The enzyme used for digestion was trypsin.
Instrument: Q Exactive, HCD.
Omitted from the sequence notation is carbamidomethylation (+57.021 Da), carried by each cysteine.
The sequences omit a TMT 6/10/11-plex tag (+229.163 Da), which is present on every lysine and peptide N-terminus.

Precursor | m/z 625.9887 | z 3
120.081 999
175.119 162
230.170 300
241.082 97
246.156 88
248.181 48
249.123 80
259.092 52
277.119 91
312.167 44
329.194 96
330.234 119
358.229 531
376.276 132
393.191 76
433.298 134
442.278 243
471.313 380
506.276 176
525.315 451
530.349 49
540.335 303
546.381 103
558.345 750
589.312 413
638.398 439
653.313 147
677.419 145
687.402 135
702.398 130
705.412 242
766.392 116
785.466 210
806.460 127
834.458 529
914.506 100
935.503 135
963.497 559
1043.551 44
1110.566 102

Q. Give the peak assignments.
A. 175.119: y1+, 246.156: y2+, 393.191: y3+, 506.276: y4+, 653.313: y5+, 766.392: y6+, 358.229: b1+, 471.313: b2+, 558.345: b3+, 705.412: b4+, 834.458: b5+, 963.497: b6+, 1110.566: b7+, 329.194: y3-CH4SO+, 442.278: y4-CH4SO+, 589.312: y5-CH4SO+, 702.398: y6-CH4SO+, 540.335: b3-H2O+, 687.402: b4-H2O+, 330.234: a1+, 530.349: a3+, 677.419: a4+, 806.460: a5+, 935.503: a6+, 241.082: internal-EE-H2O, 249.123: internal-FE-CO, 259.092: internal-EE, 277.119: internal-FE, 120.081: F immonium, 230.170: cleaved tag

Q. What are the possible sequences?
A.
  QLSFEEFIM(ox)LM(ox)AR (prob. 99%)

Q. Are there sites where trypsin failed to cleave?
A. Missed cleavages: none.